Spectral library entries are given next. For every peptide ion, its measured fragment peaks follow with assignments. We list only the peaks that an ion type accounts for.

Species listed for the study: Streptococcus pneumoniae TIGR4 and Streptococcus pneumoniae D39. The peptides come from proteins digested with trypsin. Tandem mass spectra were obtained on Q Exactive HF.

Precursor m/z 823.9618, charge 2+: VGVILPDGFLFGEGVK
[129.102,193] (a2)
[157.095,205] (b2)
[185.165,199] (int VI-28)
[199.180,117] (int IL-28)
[211.142,231] (int LP)
[213.159,161] (int VI)
[227.174,162] (int IL)
[256.165,780] (b3)
[270.180,768] (int GVI)
[303.201,141] (y3)
[324.225,211] (int ILP)
[341.252,450] (a4)
[369.247,264] (b4)
[383.265,192] (int GVIL)
[489.264,402] (y5)
[530.257,185] (int PDGFL)
[636.329,320] (y6)
[749.402,260] (y7)
[953.491,324] (y9)
[1068.509,159] (y10)
[1165.584,1000] (y11)
[1278.690,167] (y12)
Confidence in the match: confident, 99%

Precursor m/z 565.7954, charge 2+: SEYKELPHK
[86.097,250] (immonium L/I)
[110.072,343] (immonium H)
[129.102,1000] (y1-18)
[130.087,185] (y1-17)
[136.076,733] (immonium Y)
[147.113,335] (y1)
[189.087,657] (a2)
[199.074,91] (b2-18)
[207.124,62] (int PH-28)
[217.082,626] (b2)
[235.119,426] (int PH)
[266.160,172] (y2-18)
[284.174,243] (y2)
[363.216,249] (y3-18)
[367.221,58] (y6-18^2+)
[371.227,54] (int KEL)
[376.227,74] (y6^2+)
[380.148,69] (b3)
[381.225,725] (y3)
[449.243,48] (y7-17^2+)
[457.755,204] (y7^2+)
[494.311,129] (y4)
[508.238,54] (b4)
[605.339,158] (y5-18)
[606.335,55] (y5-17)
[619.261,111] (b5-18)
[623.357,296] (y5)
[637.283,121] (b5)
[750.354,96] (b6)
[751.449,235] (y6)
[847.409,63] (b7)
[914.506,118] (y7)
Confidence in the match: confident, 99%

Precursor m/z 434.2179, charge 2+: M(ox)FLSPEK
[70.066,358] (immonium P)
[86.097,1000] (immonium L/I)
[120.081,259] (immonium F)
[129.103,471] (y1-18)
[130.087,547] (y1-17)
[147.113,554] (y1)
[227.104,168] (int PE)
[267.114,549] (a2)
[276.160,223] (y2)
[373.210,574] (y3)
[402.220,274] (prec-64^2+)
[460.246,247] (y4)
Confidence in the match: probable, 95%

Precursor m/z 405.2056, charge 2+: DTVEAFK
[72.081,760] (immonium V)
[74.060,277] (immonium T)
[120.081,289] (immonium F)
[130.087,290] (y1-17)
[147.113,682] (y1)
[189.087,1000] (a2)
[199.073,386] (b2-18)
[217.083,236] (b2)
[294.181,888] (y2)
[365.216,267] (y3)
Confidence in the match: probable, 90%